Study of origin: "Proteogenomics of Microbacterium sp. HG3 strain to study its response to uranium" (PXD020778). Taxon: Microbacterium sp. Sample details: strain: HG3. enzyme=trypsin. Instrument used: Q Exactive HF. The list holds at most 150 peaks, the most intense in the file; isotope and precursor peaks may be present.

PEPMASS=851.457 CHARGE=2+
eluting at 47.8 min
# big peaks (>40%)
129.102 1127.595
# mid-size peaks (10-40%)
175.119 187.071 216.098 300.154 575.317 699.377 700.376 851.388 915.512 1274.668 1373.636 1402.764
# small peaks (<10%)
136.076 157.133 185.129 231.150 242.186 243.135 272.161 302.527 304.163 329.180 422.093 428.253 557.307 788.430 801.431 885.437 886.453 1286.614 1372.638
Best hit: DAIKFPDFIHSQKR
Certainty: 90%
PTMs: none | Cleavages seen: 6 of 13 | Measured neutral mass: 1700.899 Da | Order taken from the database: D1-A2, P6-D7, F8-K13
Assignments: [(157.133, "internal AI-CO"), (175.119, "y1"), (185.129, "internal AI"), (187.071, "b2"), (216.098, "internal SQ"), (242.186, "internal IK"), (272.161, "a3"), (300.154, "b3"), (428.253, "b4"), (557.307, "b5-H2O"), (575.317, "b5"), (915.512, "y7"), (1127.595, "y9"), (1274.668, "y10"), (1402.764, "y11")]